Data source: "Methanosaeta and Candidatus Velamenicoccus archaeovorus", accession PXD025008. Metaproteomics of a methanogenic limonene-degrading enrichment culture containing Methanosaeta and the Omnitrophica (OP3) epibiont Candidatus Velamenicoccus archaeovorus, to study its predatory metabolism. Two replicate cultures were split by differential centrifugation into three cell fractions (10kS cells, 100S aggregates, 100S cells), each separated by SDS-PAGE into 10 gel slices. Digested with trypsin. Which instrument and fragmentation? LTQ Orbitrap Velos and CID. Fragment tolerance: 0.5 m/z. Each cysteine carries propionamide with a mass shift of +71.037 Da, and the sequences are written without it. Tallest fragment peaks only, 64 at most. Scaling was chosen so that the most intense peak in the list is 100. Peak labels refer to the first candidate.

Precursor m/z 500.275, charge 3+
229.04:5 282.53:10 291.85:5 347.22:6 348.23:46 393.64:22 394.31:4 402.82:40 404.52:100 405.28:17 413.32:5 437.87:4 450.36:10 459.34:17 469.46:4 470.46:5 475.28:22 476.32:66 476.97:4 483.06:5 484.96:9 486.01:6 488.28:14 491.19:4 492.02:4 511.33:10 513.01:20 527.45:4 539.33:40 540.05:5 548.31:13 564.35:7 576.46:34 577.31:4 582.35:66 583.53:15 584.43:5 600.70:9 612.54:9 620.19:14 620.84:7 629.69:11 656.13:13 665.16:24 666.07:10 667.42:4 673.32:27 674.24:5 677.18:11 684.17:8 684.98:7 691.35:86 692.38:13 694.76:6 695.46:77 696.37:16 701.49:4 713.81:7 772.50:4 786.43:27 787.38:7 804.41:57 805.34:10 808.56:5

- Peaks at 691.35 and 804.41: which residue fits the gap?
  The match is leucine or isoleucine (L/I): gap 113.06, residue mass 113.08.

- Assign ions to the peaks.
  y3 (347.22) | b8(2+) (348.23) | y8(2+) (402.82) | y9-H2O(2+) (450.36) | y9(2+) (459.34) | y5 (475.28) | b6 (511.33) | b11(2+) (513.01) | b12-H2O(2+) (539.33) | b12(2+) (548.31) | b7-H2O (564.35) | y6 (576.46) | y6 M+1 (577.31) | b7 (582.35) | b7 M+1 (583.53) | b14(2+) (612.54) | y13(2+) (629.69) | y14(2+) (665.16) | y7-H2O (673.32) | y7-H2O M+1 (674.24) | b15(2+) (677.18) | y7 (691.35) | y7 M+1 (692.38) | b8 (695.46) | b8 M+1 (696.37) | y8-H2O (786.43) | y8 (804.41) | y8 M+1 (805.34) | b9 (808.56)

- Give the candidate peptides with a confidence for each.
  IGAPATAIIDTAGAEK, probability 99%

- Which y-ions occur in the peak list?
  y3, y5, y6, y7, y8, y9, y13 and y14.

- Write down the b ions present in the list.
  b6, b7, b8, b9, b11, b12, b14 and b15.

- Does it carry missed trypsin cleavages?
  None present.

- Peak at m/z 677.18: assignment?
  For m/z 677.18, the assignment is b15(2+): the first 15 residues (IGAPATAIIDTAGAE), charge 2+.